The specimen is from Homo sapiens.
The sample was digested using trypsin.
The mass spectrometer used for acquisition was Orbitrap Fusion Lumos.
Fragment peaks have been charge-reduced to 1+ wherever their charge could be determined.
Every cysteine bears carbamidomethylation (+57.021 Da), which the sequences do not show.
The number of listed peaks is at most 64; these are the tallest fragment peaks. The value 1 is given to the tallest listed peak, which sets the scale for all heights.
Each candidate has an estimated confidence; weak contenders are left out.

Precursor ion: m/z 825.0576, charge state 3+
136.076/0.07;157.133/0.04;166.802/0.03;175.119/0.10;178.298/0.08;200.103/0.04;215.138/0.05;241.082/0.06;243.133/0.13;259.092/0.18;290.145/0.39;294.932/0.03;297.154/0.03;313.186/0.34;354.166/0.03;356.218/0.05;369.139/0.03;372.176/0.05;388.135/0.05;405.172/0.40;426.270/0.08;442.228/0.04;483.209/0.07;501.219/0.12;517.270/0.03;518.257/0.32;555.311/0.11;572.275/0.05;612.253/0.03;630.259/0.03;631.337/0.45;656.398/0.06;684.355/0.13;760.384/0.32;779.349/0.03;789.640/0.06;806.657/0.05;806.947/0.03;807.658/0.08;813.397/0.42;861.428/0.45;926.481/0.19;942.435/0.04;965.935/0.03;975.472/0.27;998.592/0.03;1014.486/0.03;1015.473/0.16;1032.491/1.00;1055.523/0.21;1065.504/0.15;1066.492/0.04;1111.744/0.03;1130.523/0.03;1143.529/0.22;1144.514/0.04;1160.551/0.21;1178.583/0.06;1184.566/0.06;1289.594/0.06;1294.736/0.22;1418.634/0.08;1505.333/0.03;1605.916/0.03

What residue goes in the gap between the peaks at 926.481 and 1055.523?
With a residue mass of 129.043, glutamate (E) matches the gap of 129.042.

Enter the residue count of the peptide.
21 residues in total.

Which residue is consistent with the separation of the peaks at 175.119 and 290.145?
For a gap of 115.026, the match is aspartate (D), with residue mass 115.027.

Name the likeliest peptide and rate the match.
1) IAQLEEELEEEQGNTELIN[+0.9840]DR - 99%

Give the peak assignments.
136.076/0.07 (?);157.133/0.04 (a2);166.802/0.03 (?);175.119/0.10 (y1);178.298/0.08 (?);200.103/0.04 (internal AQ);215.138/0.05 (internal LE-CO);241.082/0.06 (internal EE-H2O);243.133/0.13 (internal LE);259.092/0.18 (internal EE);290.145/0.39 (y2);294.932/0.03 (?);297.154/0.03 (?);313.186/0.34 (b3);354.166/0.03 (internal LEE-H2O);356.218/0.05 (internal ELI);369.139/0.03 (?);372.176/0.05 (internal LEE);388.135/0.05 (internal EEE);405.172/0.40 (y3);426.270/0.08 (b4);442.228/0.04 (internal AQLE);483.209/0.07 (?);501.219/0.12 (internal LEEE);517.270/0.03 (?);518.257/0.32 (y4);555.311/0.11 (b5);572.275/0.05 (?);612.253/0.03 (?);630.259/0.03 (?);631.337/0.45 (y5);656.398/0.06 (?);684.355/0.13 (b6);760.384/0.32 (y6);779.349/0.03 (?);789.640/0.06 (?);806.657/0.05 (?);806.947/0.03 (?);807.658/0.08 (?);813.397/0.42 (b7);861.428/0.45 (y7);926.481/0.19 (b8);942.435/0.04 (?);965.935/0.03 (?);975.472/0.27 (y8);998.592/0.03 (?);1014.486/0.03 (y9-H2O);1015.473/0.16 (y9-NH3);1032.491/1.00 (y9);1055.523/0.21 (b9);1065.504/0.15 (?);1066.492/0.04 (?);1111.744/0.03 (?);1130.523/0.03 (?);1143.529/0.22 (y10-NH3);1144.514/0.04 (?);1160.551/0.21 (y10);1178.583/0.06 (?);1184.566/0.06 (b10);1289.594/0.06 (y11);1294.736/0.22 (?);1418.634/0.08 (y12);1505.333/0.03 (?);1605.916/0.03 (?)